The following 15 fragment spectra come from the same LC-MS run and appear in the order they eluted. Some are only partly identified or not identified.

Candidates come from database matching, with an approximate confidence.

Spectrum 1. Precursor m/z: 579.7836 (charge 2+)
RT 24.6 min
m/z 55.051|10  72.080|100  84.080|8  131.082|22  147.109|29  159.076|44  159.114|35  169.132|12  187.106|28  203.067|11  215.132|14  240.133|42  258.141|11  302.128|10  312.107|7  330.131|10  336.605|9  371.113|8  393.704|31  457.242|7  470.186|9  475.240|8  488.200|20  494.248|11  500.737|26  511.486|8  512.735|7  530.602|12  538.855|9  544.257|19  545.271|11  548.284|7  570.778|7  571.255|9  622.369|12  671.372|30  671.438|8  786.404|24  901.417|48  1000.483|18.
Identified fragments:
y6: 671.37
y7: 786.40
y7 2+: 393.70
y8: 901.42
y9: 1000.48
y10 2+: 544.26
b2: 159.08
b3: 258.14
b5: 488.20
y4-H2O: 457.24
b3-H2O: 240.13
b5-H2O: 470.19
a2: 131.08
prec-H2O 2+: 570.78
int(SV-CO): 159.11
int(SV): 187.11
int(VDD): 330.13
immonium V: 72.08
immonium K-NH3: 84.08
Top candidate: ASVDDPVAQEK (confidence 99%)
PTMs: none
Theoretical neutral mass: 1157.5564 Da
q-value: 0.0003
Observed mass: 1157.553 Da

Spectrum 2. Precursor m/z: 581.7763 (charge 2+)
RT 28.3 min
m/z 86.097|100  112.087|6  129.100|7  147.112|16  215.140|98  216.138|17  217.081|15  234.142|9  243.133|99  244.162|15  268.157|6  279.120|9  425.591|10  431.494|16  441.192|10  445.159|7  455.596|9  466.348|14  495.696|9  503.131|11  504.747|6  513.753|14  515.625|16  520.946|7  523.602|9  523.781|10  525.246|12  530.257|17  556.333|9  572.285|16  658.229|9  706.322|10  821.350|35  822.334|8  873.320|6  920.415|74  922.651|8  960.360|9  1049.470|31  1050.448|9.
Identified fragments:
y1: 147.11
y6: 706.32
y7: 821.35
y8: 920.42
y9: 1049.47
b2: 243.13
y1-H2O: 129.10
a2: 215.14
int(ES): 217.08
immonium L/I: 86.10
Top candidate: IEVDDEESVK (confidence 99%)
PTMs: none
Theoretical neutral mass: 1161.5401 Da
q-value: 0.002
Observed mass: 1161.538 Da

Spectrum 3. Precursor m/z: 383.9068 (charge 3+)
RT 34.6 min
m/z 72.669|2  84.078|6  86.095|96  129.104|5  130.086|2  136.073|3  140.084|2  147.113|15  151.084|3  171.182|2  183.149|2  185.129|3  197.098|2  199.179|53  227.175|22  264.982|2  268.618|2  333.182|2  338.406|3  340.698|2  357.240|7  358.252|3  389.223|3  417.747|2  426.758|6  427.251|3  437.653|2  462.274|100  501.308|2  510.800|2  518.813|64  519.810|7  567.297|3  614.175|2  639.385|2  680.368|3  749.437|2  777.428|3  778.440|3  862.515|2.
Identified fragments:
y1: 147.11
y6: 639.39
y8 2+: 426.76
y9 2+: 462.27
y10 2+: 518.81
b2: 227.18
y1-NH3: 130.09
a2: 199.18
int(LA): 185.13
immonium L/I: 86.10
Top candidate: ILAGRPNAPLK (confidence 99%)
PTMs: none
Theoretical neutral mass: 1148.7030 Da
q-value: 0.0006
Observed mass: 1148.699 Da

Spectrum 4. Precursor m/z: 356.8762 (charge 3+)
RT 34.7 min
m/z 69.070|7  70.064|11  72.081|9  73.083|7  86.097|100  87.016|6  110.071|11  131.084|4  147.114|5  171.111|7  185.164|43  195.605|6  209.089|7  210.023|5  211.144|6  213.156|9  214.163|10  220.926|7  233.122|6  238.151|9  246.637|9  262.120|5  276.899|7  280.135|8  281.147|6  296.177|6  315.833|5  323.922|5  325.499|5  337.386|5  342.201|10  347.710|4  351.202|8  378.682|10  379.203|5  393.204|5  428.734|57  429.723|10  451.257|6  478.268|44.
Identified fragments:
y1: 147.11
y4: 478.27
y8 2+: 428.73
b2: 213.16
a2: 185.16
prec-NH3 3+: 351.20
int(VA): 171.11
immonium P: 70.06
immonium V: 72.08
immonium L/I: 86.10
immonium H: 110.07
Top candidate: IVAAHVPAYK (confidence 45%)
Observed mass: 1067.607 Da

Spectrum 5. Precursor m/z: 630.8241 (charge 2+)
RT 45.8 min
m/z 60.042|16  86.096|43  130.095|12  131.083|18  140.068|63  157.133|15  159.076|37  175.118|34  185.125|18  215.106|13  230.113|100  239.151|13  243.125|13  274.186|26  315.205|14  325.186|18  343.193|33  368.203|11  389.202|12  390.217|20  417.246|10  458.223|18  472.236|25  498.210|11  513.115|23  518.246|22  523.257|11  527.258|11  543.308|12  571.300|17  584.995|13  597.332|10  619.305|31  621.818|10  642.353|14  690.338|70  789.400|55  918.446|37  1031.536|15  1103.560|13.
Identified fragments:
y1: 175.12
y2: 274.19
y4: 518.25
y5: 619.31
y6: 690.34
y7: 789.40
y8: 918.45
y9: 1031.54
b2: 159.08
b3: 230.11
b4: 343.19
b5: 472.24
b6: 571.30
b7: 642.35
b4-H2O: 325.19
a2: 131.08
a6: 543.31
prec-H2O 2+: 621.82
immonium L/I: 86.10
Top candidate: SAALEVATEDVR (confidence 99%)
PTMs: none
Theoretical neutral mass: 1259.6357 Da
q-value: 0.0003
Observed mass: 1259.634 Da

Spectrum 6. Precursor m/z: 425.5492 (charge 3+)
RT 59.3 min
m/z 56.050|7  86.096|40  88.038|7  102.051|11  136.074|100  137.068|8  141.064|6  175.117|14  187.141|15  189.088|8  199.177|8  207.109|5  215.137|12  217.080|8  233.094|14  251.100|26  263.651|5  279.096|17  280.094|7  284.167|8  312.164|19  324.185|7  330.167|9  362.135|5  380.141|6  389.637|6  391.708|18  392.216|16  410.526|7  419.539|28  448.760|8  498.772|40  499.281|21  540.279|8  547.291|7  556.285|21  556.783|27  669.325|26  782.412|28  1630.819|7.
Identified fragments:
y1: 175.12
y4: 540.28
y5: 669.33
y6: 782.41
y6 2+: 391.71
y8 2+: 498.77
y9 2+: 556.29
b2: 279.10
b3: 380.14
b3-H2O: 362.14
a2: 251.10
prec-H2O 3+: 419.54
int(TL-CO): 187.14
int(TL): 215.14
int(DT): 217.08
immonium L/I: 86.10
immonium D: 88.04
immonium Y: 136.07
y9 2+ isotope: 556.78
Top candidate: YDTLLEDLHR (confidence 99%)
PTMs: none
Theoretical neutral mass: 1273.6303 Da
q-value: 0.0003
Observed mass: 1273.626 Da

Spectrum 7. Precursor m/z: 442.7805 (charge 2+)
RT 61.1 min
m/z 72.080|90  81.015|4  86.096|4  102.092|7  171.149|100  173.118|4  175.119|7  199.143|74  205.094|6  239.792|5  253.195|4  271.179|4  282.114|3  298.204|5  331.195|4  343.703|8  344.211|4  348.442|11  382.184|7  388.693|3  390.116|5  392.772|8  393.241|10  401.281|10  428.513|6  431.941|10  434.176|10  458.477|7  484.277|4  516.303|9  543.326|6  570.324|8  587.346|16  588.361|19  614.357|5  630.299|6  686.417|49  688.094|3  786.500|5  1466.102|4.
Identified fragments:
y1: 175.12
y3: 401.28
y4: 516.30
y5: 587.35
y6: 686.42
y7 2+: 393.24
b2: 199.14
b5: 484.28
y2-NH3: 271.18
y5-NH3: 570.32
a2: 171.15
immonium V: 72.08
immonium L/I: 86.10
Top candidate: VVVADLIR (confidence 98%)
PTMs: none
Theoretical neutral mass: 883.5491 Da
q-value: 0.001
Observed mass: 883.546 Da

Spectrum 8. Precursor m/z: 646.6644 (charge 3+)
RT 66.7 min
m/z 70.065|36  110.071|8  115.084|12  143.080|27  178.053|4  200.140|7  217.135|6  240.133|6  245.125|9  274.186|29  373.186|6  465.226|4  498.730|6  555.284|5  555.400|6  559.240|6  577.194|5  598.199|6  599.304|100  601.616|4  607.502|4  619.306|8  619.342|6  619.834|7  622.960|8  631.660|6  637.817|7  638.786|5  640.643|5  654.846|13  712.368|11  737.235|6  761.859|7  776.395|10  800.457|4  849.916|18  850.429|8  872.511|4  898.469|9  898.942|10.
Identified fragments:
y2: 274.19
y8: 800.46
y13 2+: 619.34
y14 2+: 654.85
y15 2+: 712.37
y16 2+: 776.40
y17 2+: 849.92
y18 2+: 898.47
y18 3+: 599.30
b2: 143.08
b3: 240.13
a2: 115.08
int(PFQ): 373.19
immonium P: 70.07
immonium H: 110.07
Top candidate: AAPFQDATGAHAGALLGDVR (confidence 90%)
PTMs: none
Theoretical neutral mass: 1936.9755 Da
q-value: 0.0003
Observed mass: 1936.971 Da

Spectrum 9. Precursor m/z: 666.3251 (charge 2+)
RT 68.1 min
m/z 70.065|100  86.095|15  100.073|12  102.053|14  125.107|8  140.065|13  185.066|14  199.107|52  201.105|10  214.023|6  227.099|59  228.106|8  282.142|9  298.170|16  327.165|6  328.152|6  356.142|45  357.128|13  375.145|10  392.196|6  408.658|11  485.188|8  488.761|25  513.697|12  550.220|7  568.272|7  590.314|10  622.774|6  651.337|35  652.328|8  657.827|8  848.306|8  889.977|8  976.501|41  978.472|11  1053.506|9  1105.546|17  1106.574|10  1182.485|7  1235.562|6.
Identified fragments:
y5: 651.34
y8: 976.50
y8 2+: 488.76
y9: 1105.55
b2: 227.10
b3: 356.14
y3-NH3: 392.20
b5-H2O: 550.22
a2: 199.11
a3: 328.15
prec-NH3 2+: 657.83
immonium P: 70.07
immonium L/I: 86.10
immonium E: 102.05
Top candidate: PEEPDIELSFR (confidence 90%)
PTMs: none
Theoretical neutral mass: 1330.6405 Da
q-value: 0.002
Observed mass: 1330.636 Da

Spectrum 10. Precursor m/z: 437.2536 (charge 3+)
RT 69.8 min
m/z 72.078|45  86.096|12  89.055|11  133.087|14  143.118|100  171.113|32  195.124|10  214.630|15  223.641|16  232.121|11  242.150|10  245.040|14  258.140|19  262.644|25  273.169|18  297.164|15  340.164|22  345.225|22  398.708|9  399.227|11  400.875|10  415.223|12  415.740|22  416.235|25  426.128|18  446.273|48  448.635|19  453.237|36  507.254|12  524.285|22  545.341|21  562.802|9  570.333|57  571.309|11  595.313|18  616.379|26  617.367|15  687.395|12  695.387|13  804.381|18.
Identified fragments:
y3: 345.23
y4: 446.27
y4 2+: 223.64
y5: 545.34
y6: 616.38
y12 2+: 570.33
b2: 171.11
a2: 143.12
int(AAV): 242.15
int(PAGN): 340.16
int(PAGNIA): 524.29
immonium L/I: 86.10
Top candidate: GIPAGNIAAVTGLR (confidence 90%)
PTMs: none
Theoretical neutral mass: 1308.7514 Da
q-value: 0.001
Observed mass: 1308.739 Da

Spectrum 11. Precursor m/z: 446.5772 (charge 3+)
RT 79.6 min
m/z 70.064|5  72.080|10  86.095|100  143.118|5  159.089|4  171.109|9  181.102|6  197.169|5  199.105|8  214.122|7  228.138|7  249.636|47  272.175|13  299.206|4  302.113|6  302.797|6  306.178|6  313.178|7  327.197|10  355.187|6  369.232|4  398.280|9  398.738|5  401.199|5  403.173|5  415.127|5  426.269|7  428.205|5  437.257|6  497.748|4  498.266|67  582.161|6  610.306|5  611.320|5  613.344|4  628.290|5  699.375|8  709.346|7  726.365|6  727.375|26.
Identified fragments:
y2: 272.18
y4: 498.27
y4 2+: 249.64
y5 2+: 306.18
y6: 726.37
b3: 228.14
b4: 327.20
b5: 426.27
b7: 727.38
y6-NH3: 709.35
y8-NH3 2+: 497.75
a2: 143.12
a4: 299.21
a7: 699.38
int(WD): 302.11
immonium P: 70.06
immonium V: 72.08
immonium L/I: 86.10
immonium W: 159.09
Top candidate: LGGVVWDLPEPR (confidence 99%)
PTMs: none
Theoretical neutral mass: 1336.7139 Da
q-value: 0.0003
Observed mass: 1336.710 Da

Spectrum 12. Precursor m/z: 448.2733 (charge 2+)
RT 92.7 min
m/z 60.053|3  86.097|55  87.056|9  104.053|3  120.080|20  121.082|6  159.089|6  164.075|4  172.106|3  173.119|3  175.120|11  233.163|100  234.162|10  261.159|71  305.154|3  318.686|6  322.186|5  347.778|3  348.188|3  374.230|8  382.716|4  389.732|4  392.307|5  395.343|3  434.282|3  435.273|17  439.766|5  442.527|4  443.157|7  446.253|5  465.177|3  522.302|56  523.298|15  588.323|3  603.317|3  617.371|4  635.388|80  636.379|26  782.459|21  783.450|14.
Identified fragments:
y1: 175.12
y2: 322.19
y3: 435.27
y4: 522.30
y5: 635.39
y6: 782.46
b2: 261.16
y5-H2O: 617.37
a2: 233.16
prec-NH3 2+: 439.77
immonium L/I: 86.10
immonium F: 120.08
Top candidate: LFLSLFR (confidence 99%)
PTMs: none
Theoretical neutral mass: 894.5327 Da
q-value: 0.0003
Observed mass: 894.532 Da

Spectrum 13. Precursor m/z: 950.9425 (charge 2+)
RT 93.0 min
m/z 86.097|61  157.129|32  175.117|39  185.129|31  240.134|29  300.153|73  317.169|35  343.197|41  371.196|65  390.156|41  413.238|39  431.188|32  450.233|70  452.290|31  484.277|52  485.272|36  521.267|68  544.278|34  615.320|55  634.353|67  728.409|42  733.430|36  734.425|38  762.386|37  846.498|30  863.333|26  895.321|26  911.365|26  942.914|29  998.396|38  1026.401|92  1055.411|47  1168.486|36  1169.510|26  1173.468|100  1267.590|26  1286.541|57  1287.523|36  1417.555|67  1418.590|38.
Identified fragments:
y1: 175.12
y7: 863.33
y8: 1026.40
y9: 1173.47
y10: 1286.54
b2: 185.13
b3: 300.15
b4: 371.20
b5: 484.28
b6: 615.32
b7: 728.41
a4: 343.20
immonium L/I: 86.10
Top candidate: LADAIMLFYDEEEADR (confidence 90%)
PTMs: none
Theoretical neutral mass: 1899.8560 Da
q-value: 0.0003
Observed mass: 1899.870 Da

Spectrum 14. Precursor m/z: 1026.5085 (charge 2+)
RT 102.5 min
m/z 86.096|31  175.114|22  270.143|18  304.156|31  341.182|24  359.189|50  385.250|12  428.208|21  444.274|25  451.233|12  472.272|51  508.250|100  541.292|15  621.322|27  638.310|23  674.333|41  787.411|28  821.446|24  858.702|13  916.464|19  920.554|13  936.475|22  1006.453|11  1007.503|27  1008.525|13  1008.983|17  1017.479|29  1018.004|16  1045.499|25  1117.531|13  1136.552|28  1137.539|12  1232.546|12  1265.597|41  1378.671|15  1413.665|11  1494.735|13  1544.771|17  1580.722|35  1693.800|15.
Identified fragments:
y1: 175.11
y2: 304.16
y3: 451.23
y4: 508.25
y5: 621.32
y7: 821.45
y8: 936.48
y9: 1007.50
y10: 1136.55
y11: 1265.60
y12: 1378.67
y14: 1580.72
y15: 1693.80
b4: 359.19
b5: 472.27
b7: 674.33
b8: 787.41
b9: 916.46
b10: 1045.50
b15: 1544.77
b3-H2O: 270.14
b4-H2O: 341.18
b6-H2O: 541.29
b14-H2O: 1413.67
prec-H2O 2+: 1017.48
prec-NH3 2+: 1018.00
immonium L/I: 86.10
Top candidate: LSSALSDLEEADSLIGFER (confidence 99%)
PTMs: none
Theoretical neutral mass: 2051.0059 Da
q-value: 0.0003
Observed mass: 2051.002 Da

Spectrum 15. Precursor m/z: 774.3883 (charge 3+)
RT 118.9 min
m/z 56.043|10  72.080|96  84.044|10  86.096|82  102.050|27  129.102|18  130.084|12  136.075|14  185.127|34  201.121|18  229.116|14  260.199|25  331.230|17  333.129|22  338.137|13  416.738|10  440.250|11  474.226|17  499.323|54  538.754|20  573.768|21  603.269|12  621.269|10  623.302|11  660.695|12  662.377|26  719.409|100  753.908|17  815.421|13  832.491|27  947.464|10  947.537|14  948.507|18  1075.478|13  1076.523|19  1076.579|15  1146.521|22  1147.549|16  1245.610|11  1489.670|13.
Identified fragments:
y2: 260.20
y3: 331.23
y5: 499.32
y6: 662.38
y7: 719.41
y8: 832.49
y9: 947.54
y10: 1076.58
b2: 185.13
b8: 815.42
b10: 1075.48
b11: 1146.52
b12: 1245.61
b14: 1489.67
y1-H2O: 129.10
y1-NH3: 130.08
b5-H2O: 440.25
int(VE): 229.12
immonium V: 72.08
immonium E-H2O: 84.04
immonium L/I: 86.10
immonium Y: 136.08
Top candidate: LASSVEEVMEAVEDIGYPAAIK (confidence 99%)
PTMs: none
Theoretical neutral mass: 2320.1508 Da
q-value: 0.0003
Observed mass: 2320.143 Da

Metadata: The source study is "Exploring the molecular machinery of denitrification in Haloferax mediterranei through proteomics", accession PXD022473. The sample comes from Haloferax mediterranei ATCC 33500. The study characterises the membrane proteome of the haloarchaeon Haloferax mediterranei grown anaerobically with nitrate (denitrifying conditions). Membranes were solubilised with Triton X-100 into micelles, which were enriched for denitrification enzymes by two anion-exchange chromatography steps, and the crude extract and eluates were analysed by LC-MS/MS. The sample: strain: R-4 (ATCC 33500); material: membrane fraction (detergent micelles); genotype: wild type; treatment: anaerobic with 50 mM nitrate (denitrifying); time: 6 days anaerobic incubation; medium: 20% salt water with 0.5% yeast extract; extract: Triton X-100 solubilised membrane proteins; method: reversed-phase peptide LC, positive ESI QTOF, Auto MS/MS. Protease: trypsin. Peptide fragmentation: CID.